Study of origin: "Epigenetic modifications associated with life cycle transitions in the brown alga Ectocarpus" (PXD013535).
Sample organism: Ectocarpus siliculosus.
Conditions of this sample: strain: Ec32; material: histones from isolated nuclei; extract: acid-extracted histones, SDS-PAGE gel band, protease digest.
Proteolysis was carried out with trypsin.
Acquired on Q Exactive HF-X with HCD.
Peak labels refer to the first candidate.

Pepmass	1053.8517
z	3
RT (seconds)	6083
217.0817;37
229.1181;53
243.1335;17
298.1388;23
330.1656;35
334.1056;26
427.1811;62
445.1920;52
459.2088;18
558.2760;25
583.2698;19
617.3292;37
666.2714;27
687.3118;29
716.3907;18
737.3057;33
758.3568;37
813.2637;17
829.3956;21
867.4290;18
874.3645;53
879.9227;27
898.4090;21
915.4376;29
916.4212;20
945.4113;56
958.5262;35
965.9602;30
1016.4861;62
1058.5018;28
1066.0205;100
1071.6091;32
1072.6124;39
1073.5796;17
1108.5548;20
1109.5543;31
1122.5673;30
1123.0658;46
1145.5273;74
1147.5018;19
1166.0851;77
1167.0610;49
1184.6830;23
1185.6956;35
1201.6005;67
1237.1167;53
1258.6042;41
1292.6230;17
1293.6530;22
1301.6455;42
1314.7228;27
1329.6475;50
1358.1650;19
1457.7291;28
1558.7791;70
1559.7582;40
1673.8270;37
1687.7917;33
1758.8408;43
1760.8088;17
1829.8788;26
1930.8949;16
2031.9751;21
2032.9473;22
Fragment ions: y5 = 666.2714; y6 = 737.3057; y7 = 874.3645; y8 = 945.4113; y9 = 1058.5018; y10 = 1145.5273; y11 = 1258.6042; y12 = 1329.6475; y13 = 1457.7291; y14 = 1558.7791; y15 = 1687.7917; y16 = 1758.8408; y16++ = 879.9227; y17 = 1829.8788; y17++ = 915.4376; y18 = 1930.8949; y18++ = 965.9602; y19 = 2031.9751; y19++ = 1016.4861; y20++ = 1066.0205; y21++ = 1122.5673; y22++ = 1166.0851; y23++ = 1201.6005; y24++ = 1237.1167; y25++ = 1301.6455; y26++ = 1358.1650; b2 = 229.1181; b4 = 445.1920; b5 = 558.2760; b6 = 687.3118; b7 = 758.3568; b8 = 829.3956; b9 = 916.4212; y25-H2O++ = 1292.6230; b3-H2O = 298.1388; b4-H2O = 427.1811; b9-H2O = 898.4090; internal SE = 217.0817; internal EL = 243.1335; internal ISE = 330.1656; internal SELE = 459.2088; y21++ isotope = 1123.0658
Assignment: DISELEAASIVTTAAETQALSLAHASEC[+57.0215]E[+14.0157]K, uncertain, 40% / DISELEAASIVTTAAETQALSLAHASE[+14.0157]C[+57.0215]EK, uncertain, 40% / DISELEAASIVTTAAETQALSLAHASEC[+57.0215]EK[+14.0157], outside chance, 10%
The peaks do not settle the modification site.
Organism: Ectocarpus siliculosus